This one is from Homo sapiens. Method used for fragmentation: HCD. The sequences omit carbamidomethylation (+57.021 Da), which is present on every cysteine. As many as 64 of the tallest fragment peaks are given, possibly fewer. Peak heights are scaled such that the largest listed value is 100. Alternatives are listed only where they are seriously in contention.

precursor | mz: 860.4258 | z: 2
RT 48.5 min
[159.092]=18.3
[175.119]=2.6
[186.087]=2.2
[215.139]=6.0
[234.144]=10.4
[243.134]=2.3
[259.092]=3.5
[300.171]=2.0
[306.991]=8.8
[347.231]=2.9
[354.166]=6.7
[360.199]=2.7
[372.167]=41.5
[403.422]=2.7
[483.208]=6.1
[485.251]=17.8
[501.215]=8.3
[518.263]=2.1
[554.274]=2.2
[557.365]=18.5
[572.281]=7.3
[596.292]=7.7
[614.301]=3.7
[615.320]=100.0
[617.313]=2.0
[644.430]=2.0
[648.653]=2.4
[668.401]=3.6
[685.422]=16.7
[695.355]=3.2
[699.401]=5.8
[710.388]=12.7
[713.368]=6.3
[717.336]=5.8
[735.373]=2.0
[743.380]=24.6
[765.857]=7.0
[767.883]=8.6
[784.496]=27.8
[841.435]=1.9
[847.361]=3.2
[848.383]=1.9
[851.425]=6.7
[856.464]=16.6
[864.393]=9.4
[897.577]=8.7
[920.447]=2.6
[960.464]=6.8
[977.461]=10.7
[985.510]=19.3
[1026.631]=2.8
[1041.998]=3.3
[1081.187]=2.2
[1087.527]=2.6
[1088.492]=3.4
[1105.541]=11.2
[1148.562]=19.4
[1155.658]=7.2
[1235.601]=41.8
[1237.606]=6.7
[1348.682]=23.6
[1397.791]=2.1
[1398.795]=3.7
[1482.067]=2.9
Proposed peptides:
  NAWLSYELQPGTGGAR (prob. 99%)
Mods: none; Elemental formula: C76H114N22O24; Monoisotopic mass: 1718.8376 Da; Precursor error: -0.3 ppm; Intensity explained: 65%; Backbone bonds with an ion: 11 of 15; Order taken from the database: N1-A2, G11-T12, G13-A15
Peak labels: 159.092 -> immonium W; 175.119 -> y1; 186.087 -> b2; 215.139 -> int(EL-CO); 243.134 -> int(EL); 300.171 -> int(WL); 360.199 -> y4; 372.167 -> b3; 485.251 -> b4; 518.263 -> y6; 554.274 -> b5-H2O; 572.281 -> b5; 615.320 -> y7; 717.336 -> b6-H2O; 743.380 -> y8; 767.883 -> y14++; 847.361 -> b7-NH3; 851.425 -> precursor-H2O++; 856.464 -> y9; 864.393 -> b7; 977.461 -> b8; 985.510 -> y10; 1087.527 -> b9-H2O; 1088.492 -> b9-NH3; 1105.541 -> b9; 1148.562 -> y11; 1235.601 -> y12; 1348.682 -> y13